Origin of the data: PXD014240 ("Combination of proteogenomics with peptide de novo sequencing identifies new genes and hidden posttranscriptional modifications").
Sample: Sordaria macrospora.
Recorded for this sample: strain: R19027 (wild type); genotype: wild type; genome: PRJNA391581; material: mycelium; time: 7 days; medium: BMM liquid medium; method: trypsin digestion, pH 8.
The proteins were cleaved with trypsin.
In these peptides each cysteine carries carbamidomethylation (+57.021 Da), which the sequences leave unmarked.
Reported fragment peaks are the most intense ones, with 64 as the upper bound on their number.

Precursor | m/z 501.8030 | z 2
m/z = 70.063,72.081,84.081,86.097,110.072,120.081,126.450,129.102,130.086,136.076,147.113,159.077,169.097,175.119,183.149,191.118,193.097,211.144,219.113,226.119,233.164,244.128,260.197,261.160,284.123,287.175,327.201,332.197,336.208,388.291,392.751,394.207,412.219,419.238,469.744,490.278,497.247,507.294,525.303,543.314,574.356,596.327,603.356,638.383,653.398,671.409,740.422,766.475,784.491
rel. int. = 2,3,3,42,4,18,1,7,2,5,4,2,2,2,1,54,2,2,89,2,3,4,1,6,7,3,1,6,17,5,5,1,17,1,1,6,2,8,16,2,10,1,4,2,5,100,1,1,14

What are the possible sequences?
AFLPADKLK - 99%

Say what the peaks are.
immonium P (70.063); immonium K-NH3 (84.081); immonium L/I (86.097); immonium F (120.081); y1-H2O (129.102); y1-NH3 (130.086); y1 (147.113); int. PA (169.097); int. LP-CO (183.149); a2 (191.118); int. LP (211.144); b2 (219.113); int. FL-CO (233.164); int. DK (244.128); y2 (260.197); int. FL (261.160); int. PAD (284.123); y6-H2O++ (327.201); b3 (332.197); y6++ (336.208); y3 (388.291); y7++ (392.751); int. PADK (412.219); int. PADKL (525.303); y5 (574.356); y6-H2O (653.398); y6 (671.409); y7-H2O (766.475); y7 (784.491)

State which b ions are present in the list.
b2 and b3.